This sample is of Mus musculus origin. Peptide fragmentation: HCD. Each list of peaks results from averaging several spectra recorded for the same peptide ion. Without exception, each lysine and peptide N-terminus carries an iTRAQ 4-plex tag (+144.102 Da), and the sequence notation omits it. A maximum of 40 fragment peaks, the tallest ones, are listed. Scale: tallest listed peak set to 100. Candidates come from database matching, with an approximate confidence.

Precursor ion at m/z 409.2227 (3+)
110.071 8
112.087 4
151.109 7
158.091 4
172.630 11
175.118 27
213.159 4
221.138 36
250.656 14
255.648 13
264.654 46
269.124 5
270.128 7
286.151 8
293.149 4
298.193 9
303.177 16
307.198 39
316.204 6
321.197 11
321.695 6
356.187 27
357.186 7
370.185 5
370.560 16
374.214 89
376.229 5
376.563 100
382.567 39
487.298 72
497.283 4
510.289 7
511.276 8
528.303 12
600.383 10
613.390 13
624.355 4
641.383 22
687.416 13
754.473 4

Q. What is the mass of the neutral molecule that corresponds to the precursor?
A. With 1.00728 as the proton mass, (m/z − 1.00728) × 3 = 1224.646 Da.

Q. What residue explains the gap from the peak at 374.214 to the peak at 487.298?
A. Delta = 113.084; match: leucine or isoleucine (L/I) (residue mass 113.084).

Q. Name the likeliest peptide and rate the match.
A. RAS(ph)SLLAQR, 0.98

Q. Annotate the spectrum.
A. 376.56 [precursor-H3PO4^3]; 374.21 [y3]; 487.30 [y4]; 264.65 [b4-H3PO4^2]; 221.14 [b3-H3PO4^2]; 175.12 [y1]; 641.38 [b5-H3PO4]; 303.18 [y2]; 687.42 [y6]; 528.30 [b4-H3PO4]; 321.20 [b5-H3PO4^2]; 600.38 [y5]; 286.15 [y2-NH3]; 357.19 [y3-NH3]; 270.13 [b3^2]; 151.11 [b1^2]; 321.70 [b5-H3PO4^2 13C]; 370.19 [b5^2]; 112.09 [immonium R-NH3]; 754.47 [b6-H3PO4]; 158.09 [y1-NH3]

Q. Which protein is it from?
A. Etoposide-induced protein 2.4 (Ei24, Q61070), residues 44 to 52.